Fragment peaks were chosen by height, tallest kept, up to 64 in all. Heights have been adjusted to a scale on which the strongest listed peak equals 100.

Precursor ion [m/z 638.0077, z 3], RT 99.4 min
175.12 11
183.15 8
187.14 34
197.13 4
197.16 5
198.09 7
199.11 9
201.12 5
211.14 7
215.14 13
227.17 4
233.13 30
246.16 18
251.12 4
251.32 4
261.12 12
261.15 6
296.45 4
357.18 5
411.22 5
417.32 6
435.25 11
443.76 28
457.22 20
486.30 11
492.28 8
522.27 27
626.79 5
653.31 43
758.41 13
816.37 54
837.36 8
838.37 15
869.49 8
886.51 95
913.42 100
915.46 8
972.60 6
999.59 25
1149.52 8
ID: KLRPLYDIPYMFEAR
Posterior probability: 99%
Elemental formula: C90H138N22O22S | Theoretical neutral mass: 1911.0077 Da | Protein: Staphylococcal nuclease domain-containing protein 1 (SND1, Q7KZF4) | Species: Homo sapiens | Neutral mass: 1911.001 Da | Order not shown by the fragments: K1-D7, F12-E13
Marked peaks:
175.12 11 y1
183.15 8 int(PL-28)
187.14 34 n/a
197.13 4 n/a
197.16 5 n/a
198.09 7 n/a
199.11 9 n/a
201.12 5 n/a
211.14 7 int(PL)
215.14 13 n/a
227.17 4 n/a
233.13 30 int(PY-28)
246.16 18 y2
251.12 4 n/a
251.32 4 n/a
261.12 12 int(PY)
261.15 6 n/a
296.45 4 n/a
357.18 5 n/a
411.22 5 n/a
417.32 6 n/a
435.25 11 b7-17(2+)
443.76 28 b7(2+)
457.22 20 y7(2+)
486.30 11 n/a
492.28 8 n/a
522.27 27 y4
626.79 5 n/a
653.31 43 y5
758.41 13 n/a
816.37 54 y6
837.36 8 n/a
838.37 15 n/a
869.49 8 b7-17
886.51 95 b7
913.42 100 y7
915.46 8 n/a
972.60 6 n/a
999.59 25 b8
1149.52 8 n/a

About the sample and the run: The sample originates from Homo sapiens. Experimental condition: material: retinal pigment epithelium, organelle-enriched fraction; clinical group: early AMD (Minnesota Grading System stage 2). Enzymatic digestion was performed using trypsin. Source instrument: Orbitrap Fusion Lumos.